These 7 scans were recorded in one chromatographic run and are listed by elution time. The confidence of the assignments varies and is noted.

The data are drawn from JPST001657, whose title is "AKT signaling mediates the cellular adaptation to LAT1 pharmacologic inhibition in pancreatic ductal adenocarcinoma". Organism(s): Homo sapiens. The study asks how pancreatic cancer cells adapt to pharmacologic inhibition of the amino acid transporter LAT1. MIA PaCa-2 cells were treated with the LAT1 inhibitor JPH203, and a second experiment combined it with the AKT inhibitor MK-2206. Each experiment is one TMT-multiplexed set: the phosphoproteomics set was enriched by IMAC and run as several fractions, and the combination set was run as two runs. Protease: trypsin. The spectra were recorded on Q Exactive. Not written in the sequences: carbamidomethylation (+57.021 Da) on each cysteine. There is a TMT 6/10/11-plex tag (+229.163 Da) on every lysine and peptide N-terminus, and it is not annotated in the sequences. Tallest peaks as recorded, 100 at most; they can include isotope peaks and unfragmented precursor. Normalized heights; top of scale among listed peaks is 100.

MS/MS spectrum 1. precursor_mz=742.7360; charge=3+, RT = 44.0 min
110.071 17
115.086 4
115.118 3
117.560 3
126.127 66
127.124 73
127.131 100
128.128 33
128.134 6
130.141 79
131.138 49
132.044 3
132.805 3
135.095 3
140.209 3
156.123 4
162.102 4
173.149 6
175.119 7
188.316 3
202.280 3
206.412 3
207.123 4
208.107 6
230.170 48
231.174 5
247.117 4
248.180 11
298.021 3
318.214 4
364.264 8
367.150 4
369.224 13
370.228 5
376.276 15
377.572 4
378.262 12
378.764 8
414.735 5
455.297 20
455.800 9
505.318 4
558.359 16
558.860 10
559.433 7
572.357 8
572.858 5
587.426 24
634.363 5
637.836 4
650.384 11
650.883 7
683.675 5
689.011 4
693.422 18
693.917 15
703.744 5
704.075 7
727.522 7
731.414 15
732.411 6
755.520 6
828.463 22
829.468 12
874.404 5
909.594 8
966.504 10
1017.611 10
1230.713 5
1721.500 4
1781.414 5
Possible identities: {"KPAPGPHSS[Phospho]PPEEK via the M+1 peak": 0.90, "KPAPGPHS[Phospho]SPPEEK via the M+1 peak": 0.10}
PTMs: phosphorylation on S9 | Calculated mass: 2224.1862 Da | Intensity explained: 75%
Ions assigned, assuming the first:
110.071 imm. H
126.127 reporter ion
127.124 reporter ion
127.131 reporter ion
128.128 reporter ion
128.134 reporter ion
130.141 reporter ion
131.138 reporter ion
230.170 intact tag
231.174 intact tag 13C
376.276 y1
378.262 b3(2+)
378.764 b3(2+) 13C
414.735 y5(2+)
455.297 b5(2+)
455.800 b5(2+) 13C
505.318 y2
559.433 a1
572.357 b7(2+)
572.858 b7(2+) 13C
587.426 b1
634.363 y3
650.384 b9-H3PO4(2+)
650.883 b9-H3PO4(2+) 13C
727.522 a3
731.414 y4
732.411 y4 13C
755.520 b3
828.463 y5
829.468 y5 13C
909.594 b5
1230.713 b8

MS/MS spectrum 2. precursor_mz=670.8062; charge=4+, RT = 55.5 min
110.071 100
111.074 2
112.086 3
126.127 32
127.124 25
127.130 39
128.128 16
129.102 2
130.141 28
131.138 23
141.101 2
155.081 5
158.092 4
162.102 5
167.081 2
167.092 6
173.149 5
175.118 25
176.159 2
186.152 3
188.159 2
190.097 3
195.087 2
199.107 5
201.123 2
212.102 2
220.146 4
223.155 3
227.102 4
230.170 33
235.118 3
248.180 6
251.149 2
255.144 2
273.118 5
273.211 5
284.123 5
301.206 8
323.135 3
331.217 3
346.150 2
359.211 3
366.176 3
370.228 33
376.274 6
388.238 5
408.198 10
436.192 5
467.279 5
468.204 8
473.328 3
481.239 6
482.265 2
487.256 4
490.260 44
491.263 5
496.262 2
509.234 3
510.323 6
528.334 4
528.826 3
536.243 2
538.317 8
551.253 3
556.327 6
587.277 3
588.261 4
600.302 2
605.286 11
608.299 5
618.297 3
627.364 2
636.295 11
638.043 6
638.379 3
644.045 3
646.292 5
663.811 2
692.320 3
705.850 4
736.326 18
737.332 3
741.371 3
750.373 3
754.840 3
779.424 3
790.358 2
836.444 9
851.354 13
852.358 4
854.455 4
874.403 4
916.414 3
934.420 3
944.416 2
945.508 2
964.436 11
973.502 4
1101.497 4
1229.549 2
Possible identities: {"AS[Phospho]PAPGSGHPEGPGAHLDMNSLDR via the M+1 peak": 0.80}
Ions assigned:
110.071 imm. H
111.074 imm. H 13C
112.086 imm. R-NH3
126.127 reporter ion
127.124 reporter ion
127.130 reporter ion
128.128 reporter ion
130.141 reporter ion
131.138 reporter ion
155.081 int. PG
158.092 y1-NH3
167.092 int. GH-CO
175.118 y1
195.087 int. GH
199.107 int. PE-CO
201.123 int. SL
212.102 int. GPG
223.155 int. HL-CO
227.102 int. PE
230.170 intact tag
235.118 int. HP
251.149 int. HL
273.118 y2-NH3
273.211 a1
284.123 int. PEG
301.206 b1
366.176 int. HLD
370.228 b2-H3PO4
436.192 int. PGSGH
467.279 b3-H3PO4
468.204 b2
487.256 b9-H3PO4(2+)
490.260 y4
491.263 y4 13C
509.234 int. PEGPGA
536.243 b9(2+)
538.317 b4-H3PO4
587.277 y5-NH3
600.302 b11-H3PO4(2+)
608.299 a4
636.295 b4
705.850 b14-H3PO4(2+)
741.371 b15-H3PO4(2+)
754.840 b14(2+)
779.424 b7-H3PO4
836.444 b8-H3PO4
916.414 b8-H2O
934.420 b8
973.502 b9-H3PO4

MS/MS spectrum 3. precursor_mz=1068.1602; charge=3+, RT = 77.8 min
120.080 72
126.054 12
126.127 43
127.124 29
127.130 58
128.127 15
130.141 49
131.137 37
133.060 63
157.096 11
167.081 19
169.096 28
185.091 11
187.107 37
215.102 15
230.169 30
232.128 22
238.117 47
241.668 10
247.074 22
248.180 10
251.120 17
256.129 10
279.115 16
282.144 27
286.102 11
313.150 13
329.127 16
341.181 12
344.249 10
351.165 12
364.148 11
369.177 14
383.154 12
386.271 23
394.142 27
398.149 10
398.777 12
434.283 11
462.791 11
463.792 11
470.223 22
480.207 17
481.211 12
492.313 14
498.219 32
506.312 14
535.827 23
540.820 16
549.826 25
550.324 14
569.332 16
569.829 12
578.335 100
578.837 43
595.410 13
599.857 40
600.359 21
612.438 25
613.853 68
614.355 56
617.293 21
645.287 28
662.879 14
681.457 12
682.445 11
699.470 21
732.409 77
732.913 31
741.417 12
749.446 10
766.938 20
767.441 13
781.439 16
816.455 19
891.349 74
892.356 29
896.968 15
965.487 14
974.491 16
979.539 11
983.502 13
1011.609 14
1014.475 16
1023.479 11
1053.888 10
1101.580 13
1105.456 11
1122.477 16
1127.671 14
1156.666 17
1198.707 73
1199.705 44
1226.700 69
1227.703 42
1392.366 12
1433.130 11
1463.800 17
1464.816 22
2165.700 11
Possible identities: {"RLLSPAGSSGAPAS[Phospho]PACSSPPSSEFM[Oxidation]DVN via the M+1 peak": 0.70, "RLLSPAGSSGAPASPACSS[Phospho]PPSSEFM[Oxidation]DVN via the M+1 peak": 0.20}
Ions assigned, assuming the first:
120.080 imm. F
126.127 reporter ion
127.124 reporter ion
127.130 reporter ion
128.127 reporter ion
130.141 reporter ion
131.137 reporter ion
133.060 y1
215.102 y2-NH3
230.169 intact tag
232.128 y2
238.117 int. SPA-H2O
241.668 b2-NH3(2+)
256.129 int. SPA
282.144 int. SPP
313.150 int. SPAG
329.127 int. PAC
364.148 int. SEF
369.177 int. SSPP
386.271 b1
434.283 b6(2+)
462.791 b7(2+)
498.219 int. PPSSE
506.312 b8(2+)
540.820 b9-H2O(2+)
549.826 b9(2+)
550.324 b9(2+) 13C
569.332 b10-H2O(2+)
569.829 b10-H2O(2+) 13C
578.335 b10(2+)
578.837 b10(2+) 13C
595.410 b3-NH3
612.438 b3
613.853 b11(2+)
614.355 b11(2+) 13C
645.287 int. PPSSEF
681.457 b4-H2O
682.445 b4-NH3
699.470 b4
732.409 b14-H3PO4(2+)
732.913 b14-H3PO4(2+) 13C
816.455 b16-H3PO4(2+)
983.502 b19-H3PO4(2+)
1011.609 b8
1023.479 b19-H2O(2+)
1198.707 a11
1199.705 a11 13C
1226.700 b11
1227.703 b11 13C
1463.800 b14-H3PO4
1464.816 b14-H3PO4 13C

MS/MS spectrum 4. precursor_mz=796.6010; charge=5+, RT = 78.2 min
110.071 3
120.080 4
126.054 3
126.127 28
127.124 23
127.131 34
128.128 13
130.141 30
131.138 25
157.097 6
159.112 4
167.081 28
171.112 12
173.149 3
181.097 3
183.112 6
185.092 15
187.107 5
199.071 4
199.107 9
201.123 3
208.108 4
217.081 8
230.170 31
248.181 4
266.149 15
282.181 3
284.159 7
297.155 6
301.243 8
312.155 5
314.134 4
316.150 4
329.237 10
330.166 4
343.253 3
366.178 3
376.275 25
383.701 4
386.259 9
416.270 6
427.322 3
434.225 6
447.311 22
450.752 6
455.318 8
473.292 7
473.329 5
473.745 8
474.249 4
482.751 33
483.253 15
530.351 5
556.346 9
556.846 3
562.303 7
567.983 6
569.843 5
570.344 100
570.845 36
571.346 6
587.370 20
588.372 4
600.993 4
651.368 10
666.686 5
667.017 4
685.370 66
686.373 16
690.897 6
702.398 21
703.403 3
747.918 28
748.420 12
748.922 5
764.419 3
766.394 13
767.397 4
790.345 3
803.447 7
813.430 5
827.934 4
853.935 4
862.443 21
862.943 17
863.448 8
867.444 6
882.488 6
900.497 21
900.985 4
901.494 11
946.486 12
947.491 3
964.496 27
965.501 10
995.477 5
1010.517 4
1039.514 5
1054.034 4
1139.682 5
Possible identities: {"VSGPDPKPGSNCS[Phospho]PAQSVLSEVPSVPTN[Deamidated]GM[Oxidation]AK": 0.90}
PTMs: phosphorylation on S13, deamidation on N28 and oxidation on M30 | Calculated mass: 3977.9724 Da | Intensity explained: 87%
Ions assigned:
126.127 reporter ion
127.124 reporter ion
127.131 reporter ion
128.128 reporter ion
130.141 reporter ion
131.138 reporter ion
157.097 int. PS-CO
159.112 int. SV-CO
167.081 int. PS-H2O
171.112 int. PT-CO
181.097 int. PT-H2O
183.112 int. LS-H2O
185.092 int. PS
187.107 int. SV
199.071 int. SE-H2O
199.107 int. PT
201.123 int. LS
217.081 int. SE
230.170 intact tag
266.149 int. VPS-H2O
284.159 int. VPS
297.155 int. PAQ
301.243 a1
312.155 int. LSE-H2O
314.134 int. PTN[Deamidated]
316.150 int. SEV
329.237 b1
330.166 int. LSE
376.275 y1
383.701 y5(2+)
416.270 b2
427.322 int. PK-CO
434.225 y6(2+)
447.311 y2
450.752 y7-CH4SO(2+)
455.318 int. PK
473.292 b3
473.745 y7-H2O(2+)
474.249 y7-H2O(2+) 13C
482.751 y7(2+)
483.253 int. PAQSV
530.351 y3-CH4SO
570.344 b4
571.346 b4 13C
587.370 y4-CH4SO
588.372 y4-CH4SO 13C
651.368 y4
685.370 b5
686.373 b5 13C
690.897 b10(2+)
702.398 y5-CH4SO
703.403 y5-CH4SO 13C
747.918 b11(2+)
748.420 b11(2+) 13C
748.922 b11(2+) 13C2
764.419 b6-H2O
766.394 y5
767.397 y5 13C
803.447 y6-CH4SO
827.934 b12(2+)
862.443 b13-H3PO4(2+)
862.943 b13-H3PO4(2+) 13C
863.448 b13-H3PO4(2+) 13C2
867.444 y6
900.497 y7-CH4SO
901.494 y7-CH4SO 13C
946.486 y7-H2O
947.491 y7-H2O 13C
964.496 y7
965.501 y7 13C
995.477 b15(2+)
1010.517 b16-H3PO4(2+)
1054.034 b17-H3PO4(2+)
1139.682 b7

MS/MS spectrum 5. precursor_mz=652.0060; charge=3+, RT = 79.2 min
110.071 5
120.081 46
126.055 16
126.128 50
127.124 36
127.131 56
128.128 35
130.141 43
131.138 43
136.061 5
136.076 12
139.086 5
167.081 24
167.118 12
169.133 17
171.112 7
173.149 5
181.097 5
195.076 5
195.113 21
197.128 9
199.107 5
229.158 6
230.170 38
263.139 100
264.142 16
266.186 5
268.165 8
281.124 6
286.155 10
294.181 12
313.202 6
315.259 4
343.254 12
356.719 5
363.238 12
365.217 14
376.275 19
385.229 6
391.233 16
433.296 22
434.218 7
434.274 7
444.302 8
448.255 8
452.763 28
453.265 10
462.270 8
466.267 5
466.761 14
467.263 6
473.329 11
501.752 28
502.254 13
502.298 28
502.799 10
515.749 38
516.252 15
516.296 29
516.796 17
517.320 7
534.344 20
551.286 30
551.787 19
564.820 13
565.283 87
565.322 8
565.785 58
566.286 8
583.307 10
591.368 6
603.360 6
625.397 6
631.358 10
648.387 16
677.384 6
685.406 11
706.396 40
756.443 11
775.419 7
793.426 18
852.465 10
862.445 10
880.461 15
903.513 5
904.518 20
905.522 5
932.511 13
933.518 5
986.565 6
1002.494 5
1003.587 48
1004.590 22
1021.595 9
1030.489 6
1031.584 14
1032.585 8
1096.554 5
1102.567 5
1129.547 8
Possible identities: {"ARVS[Phospho]SGYVPPPVATPF": 0.90, "ARVSS[Phospho]GYVPPPVATPF": 0.10}
PTMs: phosphorylation on S4 | Calculated mass: 1952.9964 Da | Intensity explained: 55%
Ions assigned, assuming the first:
120.081 imm. F
126.128 reporter ion
127.124 reporter ion
127.131 reporter ion
128.128 reporter ion
130.141 reporter ion
131.138 reporter ion
136.076 imm. Y
229.158 b2(2+)
230.170 intact tag
263.139 y2
264.142 y2 13C
268.165 int. PVA
294.181 int. VPP
313.202 b4-H3PO4(2+)
356.719 b5-H3PO4(2+)
365.217 int. PPVA
385.229 b6-H3PO4(2+)
391.233 int. VPPP
434.218 b6(2+)
462.270 int. PPPVA
466.267 int. PPVAT
466.761 b7-H3PO4(2+)
467.263 b7-H3PO4(2+) 13C
515.749 b7(2+)
516.252 b7(2+) 13C
516.296 b8-H3PO4(2+)
516.796 b8-H3PO4(2+) 13C
564.820 b9-H3PO4(2+)
565.283 b8(2+)
565.322 b9-H3PO4(2+) 13C
565.785 b8(2+) 13C
566.286 b8(2+) 13C2
625.397 b4-H3PO4
932.511 b7-H3PO4
933.518 b7-H3PO4 13C
1002.494 a7
1030.489 b7
1031.584 b8-H3PO4
1032.585 b8-H3PO4 13C

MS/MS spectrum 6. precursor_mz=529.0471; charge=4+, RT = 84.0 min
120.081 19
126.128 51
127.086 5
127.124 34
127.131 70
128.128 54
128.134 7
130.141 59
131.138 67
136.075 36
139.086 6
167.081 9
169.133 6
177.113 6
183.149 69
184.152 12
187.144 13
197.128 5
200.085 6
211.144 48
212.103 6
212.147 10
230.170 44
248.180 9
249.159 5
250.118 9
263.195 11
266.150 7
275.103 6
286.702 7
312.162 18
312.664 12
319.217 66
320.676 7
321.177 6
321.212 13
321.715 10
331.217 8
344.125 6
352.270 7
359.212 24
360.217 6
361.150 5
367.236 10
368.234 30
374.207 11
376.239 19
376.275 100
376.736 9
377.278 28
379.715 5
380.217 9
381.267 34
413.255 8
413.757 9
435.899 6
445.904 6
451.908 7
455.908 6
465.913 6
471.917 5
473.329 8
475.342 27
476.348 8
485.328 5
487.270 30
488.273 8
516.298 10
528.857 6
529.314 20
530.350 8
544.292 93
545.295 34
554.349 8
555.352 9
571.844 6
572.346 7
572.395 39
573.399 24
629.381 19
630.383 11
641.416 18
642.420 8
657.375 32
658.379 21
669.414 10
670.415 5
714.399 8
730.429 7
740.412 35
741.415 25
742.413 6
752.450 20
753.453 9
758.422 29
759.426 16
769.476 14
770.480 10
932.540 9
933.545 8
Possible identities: {"EQGLTLPLYQS[Phospho]PVK via the M+2 peak": 0.98}
PTMs: phosphorylation on S11 | Calculated mass: 2110.1481 Da | Intensity explained: 72%
Ions assigned:
126.128 reporter ion
127.124 reporter ion
127.131 reporter ion
128.128 reporter ion
128.134 reporter ion
130.141 reporter ion
131.138 reporter ion
136.075 imm. Y
169.133 int. PV-CO
183.149 int. LP-CO
184.152 int. LP-CO 13C
197.128 int. PV
211.144 int. LP
212.147 int. LP 13C
230.170 intact tag
286.702 y3(2+)
321.212 y4-H3PO4(2+)
321.715 y4-H3PO4(2+) 13C
331.217 a1
359.212 b1
360.217 b1 13C
374.207 int. PLY
376.275 y1
377.278 y1 13C
475.342 y2
476.348 y2 13C
487.270 b2
488.273 b2 13C
516.298 a3
544.292 b3
545.295 b3 13C
571.844 y8-H3PO4(2+)
572.346 y8-H3PO4(2+) 13C
572.395 y3
573.399 y3 13C
629.381 a4
630.383 a4 13C
641.416 y4-H3PO4
642.420 y4-H3PO4 13C
657.375 b4
658.379 b4 13C
730.429 a5
740.412 b5-H2O
741.415 b5-H2O 13C
742.413 b5-H2O 13C2
758.422 b5
759.426 b5 13C
769.476 y5-H3PO4
770.480 y5-H3PO4 13C
932.540 y6-H3PO4
933.545 y6-H3PO4 13C

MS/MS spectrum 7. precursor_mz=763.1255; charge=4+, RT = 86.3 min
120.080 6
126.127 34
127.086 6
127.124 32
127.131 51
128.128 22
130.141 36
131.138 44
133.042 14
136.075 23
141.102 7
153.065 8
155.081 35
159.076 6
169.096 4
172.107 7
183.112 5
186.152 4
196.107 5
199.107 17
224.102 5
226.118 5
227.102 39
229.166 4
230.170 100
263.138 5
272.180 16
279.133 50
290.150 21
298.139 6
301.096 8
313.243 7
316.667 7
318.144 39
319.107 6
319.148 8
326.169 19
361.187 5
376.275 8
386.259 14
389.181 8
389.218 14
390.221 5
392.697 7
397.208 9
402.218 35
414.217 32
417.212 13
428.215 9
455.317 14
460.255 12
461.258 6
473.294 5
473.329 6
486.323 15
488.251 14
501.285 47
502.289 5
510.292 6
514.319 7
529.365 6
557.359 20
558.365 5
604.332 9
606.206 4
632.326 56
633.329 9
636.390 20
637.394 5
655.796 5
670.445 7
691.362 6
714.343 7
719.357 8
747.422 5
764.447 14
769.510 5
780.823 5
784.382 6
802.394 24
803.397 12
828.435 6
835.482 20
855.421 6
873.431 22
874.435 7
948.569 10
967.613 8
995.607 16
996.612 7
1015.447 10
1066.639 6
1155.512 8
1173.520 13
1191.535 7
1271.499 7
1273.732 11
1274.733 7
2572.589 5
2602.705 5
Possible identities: {"GDVMST[Phospho]ACGTPGYVAPEVLAQKPY": 0.65, "GDVMSTACGTPGY[Phospho]VAPEVLAQKPY": 0.15, "GDVMSTACGT[Phospho]PGYVAPEVLAQKPY": 0.10}
Ions assigned, assuming the first:
126.127 reporter ion
127.124 reporter ion
127.131 reporter ion
128.128 reporter ion
130.141 reporter ion
131.138 reporter ion
133.042 imm. C(cam)
136.075 imm. Y
230.170 intact tag
279.133 y2
298.139 int. APE
301.096 int. CGT-H2O
318.144 int. PGY
319.107 int. CGT
319.148 int. PGY 13C
326.169 int. PEV
397.208 int. VAPE
402.218 b2
417.212 int. PGYV
473.294 a3
488.251 int. PGYVA
501.285 b3
502.289 b3 13C
510.292 int. PEVLA
557.359 int. AQK
558.365 int. AQK 13C
604.332 a4
632.326 b4
633.329 b4 13C
636.390 y3
637.394 y3 13C
670.445 int. LAQK
691.362 a5
719.357 b5
747.422 y4-NH3
802.394 b6-H3PO4
803.397 b6-H3PO4 13C
835.482 y5
873.431 b7-H3PO4
874.435 b7-H3PO4 13C
948.569 y6
1191.535 b10-H3PO4
1271.499 b10-H2O
1273.732 y9
1274.733 y9 13C